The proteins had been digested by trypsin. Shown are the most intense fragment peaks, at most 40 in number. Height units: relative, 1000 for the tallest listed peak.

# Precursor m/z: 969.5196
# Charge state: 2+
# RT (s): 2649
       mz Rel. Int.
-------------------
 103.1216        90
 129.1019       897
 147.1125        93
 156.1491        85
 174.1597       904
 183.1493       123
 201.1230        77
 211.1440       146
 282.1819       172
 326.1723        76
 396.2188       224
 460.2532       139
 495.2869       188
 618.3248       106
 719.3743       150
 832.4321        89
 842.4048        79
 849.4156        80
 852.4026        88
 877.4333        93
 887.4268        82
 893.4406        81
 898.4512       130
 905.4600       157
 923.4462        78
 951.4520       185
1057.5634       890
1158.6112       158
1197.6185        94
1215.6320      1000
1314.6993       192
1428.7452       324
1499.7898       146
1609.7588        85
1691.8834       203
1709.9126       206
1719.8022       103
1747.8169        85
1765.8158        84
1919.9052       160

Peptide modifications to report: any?
Negative.

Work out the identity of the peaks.
y4 = 460.2532, y6 = 618.3248, y7 = 719.3743, y10 = 1057.5634, y11 = 1158.6112, y12 = 1215.6320, y13 = 1314.6993, y14 = 1428.7452, y15 = 1499.7898, y17 = 1709.9126, b3 = 326.1723, y12-H2O = 1197.6185, y17-H2O = 1691.8834, a2 = 201.1230, int(IP-CO) = 183.1493, int(IP) = 211.1440, int(PLA) = 282.1819

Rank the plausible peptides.
1. DIPLANVGTPQLTSAPTSR (near certain, 99%)

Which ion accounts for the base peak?
The ion observed at m/z 1215.6320 is y12. It represents the last 12 residues (GTPQLTSAPTSR), charge 1+.

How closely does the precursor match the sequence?
Expected m/z 969.5182; deviation +1.5 ppm.